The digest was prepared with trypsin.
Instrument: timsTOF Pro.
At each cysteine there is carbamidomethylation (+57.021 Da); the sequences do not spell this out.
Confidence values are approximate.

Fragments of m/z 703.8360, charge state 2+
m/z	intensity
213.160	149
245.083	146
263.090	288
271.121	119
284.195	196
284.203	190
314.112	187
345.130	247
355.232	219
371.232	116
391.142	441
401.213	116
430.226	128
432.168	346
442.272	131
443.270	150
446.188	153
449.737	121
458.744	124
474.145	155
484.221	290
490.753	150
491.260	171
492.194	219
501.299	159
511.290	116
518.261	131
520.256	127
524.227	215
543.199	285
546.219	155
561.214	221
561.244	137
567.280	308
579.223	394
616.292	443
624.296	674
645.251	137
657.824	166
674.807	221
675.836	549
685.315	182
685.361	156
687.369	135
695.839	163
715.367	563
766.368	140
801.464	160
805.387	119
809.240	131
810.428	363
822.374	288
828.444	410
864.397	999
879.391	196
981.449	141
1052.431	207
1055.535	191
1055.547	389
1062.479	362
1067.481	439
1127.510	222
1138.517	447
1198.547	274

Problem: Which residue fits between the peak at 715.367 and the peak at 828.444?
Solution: The spacing of 113.077 matches leucine or isoleucine (L/I), whose residue mass is 113.084.

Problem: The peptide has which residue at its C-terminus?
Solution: E = glutamate.

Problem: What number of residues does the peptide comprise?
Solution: 15 residues.

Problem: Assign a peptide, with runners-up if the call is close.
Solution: {"VIAASTDGLSTGADE": "very high"}

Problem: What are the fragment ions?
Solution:
y2 263.090
y4 391.142
y5 492.194
y6 579.223
y11 1052.431
b2 213.160
b3 284.195
b4 355.232
b5 442.272
b8 715.367
b9 828.444
y6-H2O 561.214
b9-H2O 810.428
b12-H2O 1055.535
a8 687.369

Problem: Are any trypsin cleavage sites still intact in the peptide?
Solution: Zero.